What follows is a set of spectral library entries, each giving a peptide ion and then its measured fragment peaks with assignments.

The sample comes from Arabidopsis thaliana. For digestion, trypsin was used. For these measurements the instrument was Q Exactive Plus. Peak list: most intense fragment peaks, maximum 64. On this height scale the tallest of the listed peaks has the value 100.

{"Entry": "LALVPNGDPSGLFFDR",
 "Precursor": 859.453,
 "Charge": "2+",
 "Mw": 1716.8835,
 "mass": [101.071, 110.071, 115.087, 120.080, 129.102, 130.086, 136.075, 147.112, 157.132, 159.091, 169.133, 175.119, 183.149, 185.128, 185.164, 187.145, 197.127, 199.179, 200.138, 201.122, 211.143, 212.101, 213.159, 215.139, 227.173, 230.075, 239.175, 242.149, 253.190, 261.157, 284.196, 298.210, 317.192, 326.241, 329.092, 367.126, 369.285, 384.151, 397.278, 400.161, 428.156, 437.216, 527.219, 584.281, 652.795, 661.308, 710.839, 711.341, 794.336, 818.374, 938.473, 940.463, 1032.470, 1089.560, 1110.535, 1111.508, 1147.507, 1176.602, 1224.578, 1225.555, 1275.675, 1304.592, 1321.607, 1355.700],
 "y": [4, 5, 3, 13, 10, 4, 13, 5, 9, 4, 3, 18, 5, 62, 18, 8, 4, 4, 3, 5, 8, 9, 6, 5, 5, 15, 3, 4, 20, 5, 7, 100, 5, 5, 16, 4, 20, 26, 10, 8, 16, 4, 4, 4, 4, 21, 3, 3, 3, 4, 65, 9, 5, 3, 6, 3, 5, 17, 5, 4, 6, 5, 79, 3],
 "ion": ["", "", "", "immonium F", "", "", "", "", "a2", "", "internal VP-CO", "y1", "", "b2", "internal LV-CO", "", "internal VP", "", "", "", "", "internal PN", "internal LV", "", "", "", "", "", "", "internal LF", "internal ALV", "b3", "", "", "", "", "a4", "internal PNGD", "b4", "", "", "y3", "", "y4", "y12-NH3++", "y12++", "y13++", "y13++ isotope", "", "", "y8", "", "", "", "y10", "", "", "", "y11", "", "", "y12-NH3", "y12", ""]}
Chance of being right: 0.99

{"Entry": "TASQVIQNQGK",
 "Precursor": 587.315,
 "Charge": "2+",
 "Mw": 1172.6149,
 "mass": [101.071, 102.055, 105.066, 110.071, 129.103, 130.086, 136.076, 145.097, 147.112, 173.093, 175.119, 181.061, 187.108, 198.086, 199.071, 204.134, 216.098, 228.134, 242.114, 242.149, 243.107, 259.140, 260.123, 265.117, 277.149, 293.113, 297.158, 315.167, 332.190, 370.169, 371.163, 388.182, 429.210, 443.692, 444.199, 444.698, 446.232, 448.745, 469.242, 470.230, 487.255, 505.255, 529.749, 556.287, 557.272, 574.300, 575.295, 578.306, 620.284, 621.282, 631.376, 670.354, 687.382, 688.376, 749.331, 750.321, 768.434, 769.422, 786.439, 887.371, 888.399, 897.489, 914.510, 1001.536],
 "y": [24, 6, 17, 45, 57, 16, 11, 94, 27, 79, 17, 10, 6, 11, 7, 21, 74, 6, 8, 7, 6, 11, 9, 14, 7, 8, 6, 32, 12, 18, 6, 17, 11, 8, 19, 29, 36, 8, 11, 7, 14, 8, 7, 11, 25, 42, 11, 16, 6, 10, 7, 9, 100, 28, 9, 17, 12, 8, 67, 7, 9, 11, 12, 35],
 "ion": ["immonium Q", "", "", "", "y1-H2O", "y1-NH3", "", "a2", "y1", "b2", "", "", "y2-NH3", "internal SQ-H2O", "", "y2", "internal SQ", "internal QV", "b3-H2O", "internal IQ", "internal QN", "", "b3", "", "", "", "", "y3-NH3", "y3", "b4-H2O", "b4-NH3", "b4", "y4-NH3", "", "", "", "y4", "", "b5-H2O", "b5-NH3", "b5", "", "", "", "y5-NH3", "y5", "", "precursor-H2O++", "", "", "", "y6-NH3", "y6", "", "", "", "", "y7-NH3", "y7", "", "", "y8-NH3", "y8", "y9"]}
Chance of being right: 0.99

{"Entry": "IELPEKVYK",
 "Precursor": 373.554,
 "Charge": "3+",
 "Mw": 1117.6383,
 "mass": [102.056, 120.080, 129.065, 129.101, 130.065, 130.086, 132.081, 136.076, 141.065, 143.118, 147.112, 157.133, 159.092, 170.059, 175.118, 181.133, 183.150, 185.165, 187.143, 197.128, 199.106, 199.180, 204.135, 213.160, 215.137, 225.122, 227.102, 227.174, 240.133, 242.150, 243.133, 246.182, 255.147, 258.145, 260.196, 272.172, 276.155, 287.008, 310.175, 314.172, 317.216, 355.195, 357.064, 382.218, 389.238, 409.248, 436.254, 446.259, 454.262, 464.259, 494.278, 502.318, 531.348, 535.297, 537.336, 559.340, 617.324, 635.339, 647.340, 648.374, 666.375, 763.425, 764.445, 765.427],
 "y": [8, 10, 4, 50, 6, 28, 5, 10, 5, 6, 63, 4, 11, 17, 10, 4, 4, 13, 14, 35, 8, 14, 4, 6, 100, 10, 15, 8, 5, 4, 31, 5, 5, 8, 10, 5, 7, 4, 13, 4, 4, 13, 6, 25, 9, 9, 6, 6, 20, 6, 4, 5, 7, 21, 10, 8, 10, 4, 4, 7, 12, 50, 20, 5],
 "ion": ["immonium E", "", "", "y1-H2O", "", "y1-NH3", "", "immonium Y", "", "", "y1", "", "", "", "", "", "", "", "", "", "internal PE-CO", "", "", "", "a2", "b2-H2O", "internal PE", "", "internal EK-H2O", "", "b2", "", "y6+++", "internal EK", "", "", "", "", "y2", "", "", "internal PEK", "", "y6++", "", "y3", "", "", "internal PEKV", "", "y8-H2O++", "", "", "", "y4", "", "internal PEKVY", "", "", "y5-H2O", "y5", "y6", "", ""]}
Chance of being right: 0.99